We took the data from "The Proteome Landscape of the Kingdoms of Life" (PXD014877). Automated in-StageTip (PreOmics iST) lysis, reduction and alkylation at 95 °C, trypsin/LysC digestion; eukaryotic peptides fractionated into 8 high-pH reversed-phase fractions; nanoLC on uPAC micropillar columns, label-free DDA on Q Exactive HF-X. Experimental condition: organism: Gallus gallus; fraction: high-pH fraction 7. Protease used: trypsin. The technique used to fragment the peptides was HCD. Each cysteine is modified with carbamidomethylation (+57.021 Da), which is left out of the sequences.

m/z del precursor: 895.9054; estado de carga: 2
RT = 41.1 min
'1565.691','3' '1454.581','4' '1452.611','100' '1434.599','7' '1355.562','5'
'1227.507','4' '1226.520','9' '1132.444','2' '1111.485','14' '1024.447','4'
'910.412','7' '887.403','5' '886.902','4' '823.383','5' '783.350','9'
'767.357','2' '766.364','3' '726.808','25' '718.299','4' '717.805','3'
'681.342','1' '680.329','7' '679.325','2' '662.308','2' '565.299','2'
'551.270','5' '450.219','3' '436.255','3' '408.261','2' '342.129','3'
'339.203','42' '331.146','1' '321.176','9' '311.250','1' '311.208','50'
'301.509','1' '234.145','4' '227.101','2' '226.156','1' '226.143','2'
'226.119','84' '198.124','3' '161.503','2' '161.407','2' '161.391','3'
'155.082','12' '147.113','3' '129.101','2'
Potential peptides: {"PGALPEDSNSGSQTESSK": 0.99}
PTMs: none; Molecular formula: C71H115N21O33; Theoretical neutral mass: 1789.7966 Da; Error: -0.2 ppm; Explained intensity: 95%; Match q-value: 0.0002
Ions assigned:
ion	m/z
y14	1452.61
b3	226.12
a4	311.21
b4	339.20
y14²⁺	726.81
y11	1111.49
b2	155.08
y12	1226.52
y15²⁺	783.35
y3	321.18
y14-H2O	1434.60
b7	680.33
y9	910.41
p-H2O²⁺ M+1	887.40
y13	1355.56
y8	823.38
y5	551.27
p-H2O²⁺	886.90
y2	234.15
y14-NH3²⁺	718.30
y10	1024.45
a3	198.12
y14-H2O²⁺	717.81
y1	147.11
b5	436.26
y4	450.22
y15	1565.69
internal PED	342.13
y7	766.36
b6	565.30
y6	679.33
b8	767.36
internal PE	227.10
b7-H2O	662.31
y1-H2O	129.10
a5	408.26